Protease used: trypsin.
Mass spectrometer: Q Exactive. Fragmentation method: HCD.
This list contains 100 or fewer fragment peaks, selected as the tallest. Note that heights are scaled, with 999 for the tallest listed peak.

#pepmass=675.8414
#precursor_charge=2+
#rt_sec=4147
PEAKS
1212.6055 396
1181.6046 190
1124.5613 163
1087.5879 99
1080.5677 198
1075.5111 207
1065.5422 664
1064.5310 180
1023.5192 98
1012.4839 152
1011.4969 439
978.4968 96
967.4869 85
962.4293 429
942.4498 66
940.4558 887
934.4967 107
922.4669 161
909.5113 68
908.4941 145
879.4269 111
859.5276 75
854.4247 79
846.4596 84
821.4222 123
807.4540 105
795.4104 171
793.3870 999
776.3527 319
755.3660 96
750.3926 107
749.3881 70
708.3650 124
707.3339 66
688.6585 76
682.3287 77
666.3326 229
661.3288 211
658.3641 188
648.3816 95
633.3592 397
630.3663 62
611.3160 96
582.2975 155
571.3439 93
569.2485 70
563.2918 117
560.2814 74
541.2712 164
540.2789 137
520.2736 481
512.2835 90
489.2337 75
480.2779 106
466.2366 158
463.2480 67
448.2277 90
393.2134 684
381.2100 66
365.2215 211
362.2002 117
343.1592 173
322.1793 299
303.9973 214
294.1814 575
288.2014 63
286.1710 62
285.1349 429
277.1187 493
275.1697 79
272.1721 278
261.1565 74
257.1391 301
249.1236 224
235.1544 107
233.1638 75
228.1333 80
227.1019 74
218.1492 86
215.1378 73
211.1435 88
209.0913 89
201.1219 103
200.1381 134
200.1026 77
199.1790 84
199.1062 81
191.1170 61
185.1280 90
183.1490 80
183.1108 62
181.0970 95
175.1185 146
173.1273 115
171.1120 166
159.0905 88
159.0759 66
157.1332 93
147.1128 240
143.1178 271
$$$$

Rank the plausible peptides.
EPLAFC[+57.0215]LGTSGAK [99%]

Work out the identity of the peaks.
147.1128 -> y1+; 199.1062 -> a2+; 200.1381 -> y2-H2O+; 201.1219 -> y2-NH3+; 209.0913 -> b2-H2O+; 218.1492 -> y2+; 227.1019 -> b2+; 275.1697 -> y3+; 322.1793 -> b3-H2O+; 362.2002 -> y4+; 393.2134 -> b4-H2O+; 463.2480 -> y5+; 520.2736 -> y6+; 540.2789 -> b5-H2O+; 611.3160 -> y12++; 633.3592 -> y7+; 776.3527 -> y8-NH3+; 793.3870 -> y8+; 940.4558 -> y9+; 1011.4969 -> y10+; 1124.5613 -> y11+
Further peaks fit a co-eluting peptide: AVTGTDVDIVFSK [z=2] - 171.1120 -> b2+; 381.2100 -> y3+; 480.2779 -> y4+; 807.4540 -> y7+; 1181.6046 -> y11+